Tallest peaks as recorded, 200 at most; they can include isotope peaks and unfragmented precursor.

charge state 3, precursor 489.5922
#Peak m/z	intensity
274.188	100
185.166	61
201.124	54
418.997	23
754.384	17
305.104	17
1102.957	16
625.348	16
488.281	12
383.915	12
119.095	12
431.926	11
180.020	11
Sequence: IVDLGSQEHVDVR (confidence 90%)
Monoisotopic mass: 1465.7525 Da | Precursor mass error: +1.5 ppm | Cleavages seen: 3 of 12 | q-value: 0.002 | Protein: Trafficking protein particle complex II-specific subunit 65 IgD3 domain-containing protein (SMACR_02794, A0A8S9A3P8) | Neutral mass: 1465.755 Da | Order taken from the database: I1-Q7, H9-D11, V12-R13
Peaks accounted for: 274.188 y2 | 185.166 a2 | 754.384 y6 | 625.348 y5

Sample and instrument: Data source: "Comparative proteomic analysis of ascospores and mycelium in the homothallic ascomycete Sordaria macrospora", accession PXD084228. Sample species: Sordaria macrospora. Experimental condition: genotype: wild type; medium: SWG medium. The protease used was trypsin. Fragmentation was carried out by HCD, with Q Exactive HF as the instrument.